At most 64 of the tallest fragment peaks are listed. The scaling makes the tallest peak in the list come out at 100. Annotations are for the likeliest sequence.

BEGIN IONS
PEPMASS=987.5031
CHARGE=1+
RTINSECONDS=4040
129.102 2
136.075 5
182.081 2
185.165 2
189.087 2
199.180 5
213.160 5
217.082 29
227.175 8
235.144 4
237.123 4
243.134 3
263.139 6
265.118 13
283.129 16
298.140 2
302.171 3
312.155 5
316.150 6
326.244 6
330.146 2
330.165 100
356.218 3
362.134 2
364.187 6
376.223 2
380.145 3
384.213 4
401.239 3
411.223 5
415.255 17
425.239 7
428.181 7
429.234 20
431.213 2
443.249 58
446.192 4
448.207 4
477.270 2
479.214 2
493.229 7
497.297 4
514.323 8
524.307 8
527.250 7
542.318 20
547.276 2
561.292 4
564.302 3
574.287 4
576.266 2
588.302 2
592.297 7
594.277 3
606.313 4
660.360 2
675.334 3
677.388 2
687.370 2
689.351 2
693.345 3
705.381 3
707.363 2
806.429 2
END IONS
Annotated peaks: 136.075 imm. Y, 182.081 y1, 185.165 internal-IV-CO, 189.087 a2, 199.180 internal-LI-CO, 213.160 internal-IV, 217.082 b2, 227.175 internal-LI, 235.144 internal-VY-CO, 243.134 internal-EL, 263.139 internal-VY, 265.118 y2-H2O, 283.129 y2, 302.171 a3, 326.244 internal-LIV, 330.165 b3, 356.218 internal-ELI, 364.187 internal-VYT, 376.223 internal-IVY, 415.255 a4, 425.239 b4-H2O, 428.181 y3-H2O, 443.249 b4, 446.192 y3, 477.270 internal-IVYT, 514.323 a5, 524.307 b5-H2O, 527.250 y4-H2O, 542.318 b5, 677.388 a6, 687.370 b6-H2O, 705.381 b6, 806.429 b7
Likeliest peptide: SELIVYTY
How sure: 99%
PTMs: none | Chemical formula: C47H70N8O15 | Mass error: -0.2 ppm | Explained intensity: 76% | Bonds covered: 6 of 7 | From protein: Protein disulfide-isomerase TMX3 (TMX3, Q96JJ7) | Position in protein: 172-179 | Protein's organism: Homo sapiens | Measured neutral mass: 986.496 Da | Order taken from the database: S1-E2

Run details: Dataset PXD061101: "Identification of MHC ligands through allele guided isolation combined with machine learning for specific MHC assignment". Species sampled: Homo sapiens. Experimental condition: strain: LP-1; material: cell line MHC class I immunopeptides; extract: 35% acetonitrile C18 elution. These peptides were analyzed without prior protease digestion. Spectra were recorded on Q Exactive using HCD fragmentation.